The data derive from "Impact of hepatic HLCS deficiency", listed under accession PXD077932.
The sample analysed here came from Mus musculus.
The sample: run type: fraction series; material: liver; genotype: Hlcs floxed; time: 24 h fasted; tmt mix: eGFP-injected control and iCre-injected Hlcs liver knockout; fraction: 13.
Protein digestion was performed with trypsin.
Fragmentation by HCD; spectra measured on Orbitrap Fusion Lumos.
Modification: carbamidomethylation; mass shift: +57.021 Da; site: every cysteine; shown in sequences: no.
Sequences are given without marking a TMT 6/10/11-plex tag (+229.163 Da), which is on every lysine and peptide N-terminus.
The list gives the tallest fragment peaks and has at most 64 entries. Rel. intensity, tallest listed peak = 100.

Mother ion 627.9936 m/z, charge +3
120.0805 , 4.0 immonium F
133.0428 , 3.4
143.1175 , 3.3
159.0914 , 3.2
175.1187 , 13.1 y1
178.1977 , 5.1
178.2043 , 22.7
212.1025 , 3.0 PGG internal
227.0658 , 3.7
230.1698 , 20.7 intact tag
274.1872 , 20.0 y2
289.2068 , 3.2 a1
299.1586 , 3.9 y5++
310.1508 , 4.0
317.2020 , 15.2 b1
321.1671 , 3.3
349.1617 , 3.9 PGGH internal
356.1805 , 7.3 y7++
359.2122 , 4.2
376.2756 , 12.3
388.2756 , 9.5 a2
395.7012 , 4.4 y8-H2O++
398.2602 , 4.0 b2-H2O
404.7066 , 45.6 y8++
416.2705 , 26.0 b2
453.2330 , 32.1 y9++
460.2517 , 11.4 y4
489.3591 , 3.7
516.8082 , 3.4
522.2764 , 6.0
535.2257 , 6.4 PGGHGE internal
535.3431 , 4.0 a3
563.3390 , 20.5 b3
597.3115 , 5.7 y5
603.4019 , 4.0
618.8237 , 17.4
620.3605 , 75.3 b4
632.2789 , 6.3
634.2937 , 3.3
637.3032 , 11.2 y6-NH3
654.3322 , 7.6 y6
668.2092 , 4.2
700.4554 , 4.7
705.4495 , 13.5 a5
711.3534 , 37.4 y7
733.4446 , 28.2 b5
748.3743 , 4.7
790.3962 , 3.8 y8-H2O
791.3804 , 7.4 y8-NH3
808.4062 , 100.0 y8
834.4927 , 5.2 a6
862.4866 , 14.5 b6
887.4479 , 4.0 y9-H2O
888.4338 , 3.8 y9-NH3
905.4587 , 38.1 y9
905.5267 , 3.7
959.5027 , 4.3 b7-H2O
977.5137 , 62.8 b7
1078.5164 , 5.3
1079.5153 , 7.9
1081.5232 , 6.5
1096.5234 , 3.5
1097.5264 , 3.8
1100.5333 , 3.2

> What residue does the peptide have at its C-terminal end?
R, that is, arginine.

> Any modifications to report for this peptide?
None.

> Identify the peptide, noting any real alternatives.
SVFGLEDPPGGHGEVR, probability 0.99

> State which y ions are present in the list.
y1, y2, y4, y5, y6, y7, y8 and y9.

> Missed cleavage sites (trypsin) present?
Count: 0.

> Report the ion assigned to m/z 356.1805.
That peak, m/z 356.1805, is y7++: the last 7 residues (GGHGEVR), charge 2+.

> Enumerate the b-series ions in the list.
b1, b2, b3, b4, b5, b6 and b7.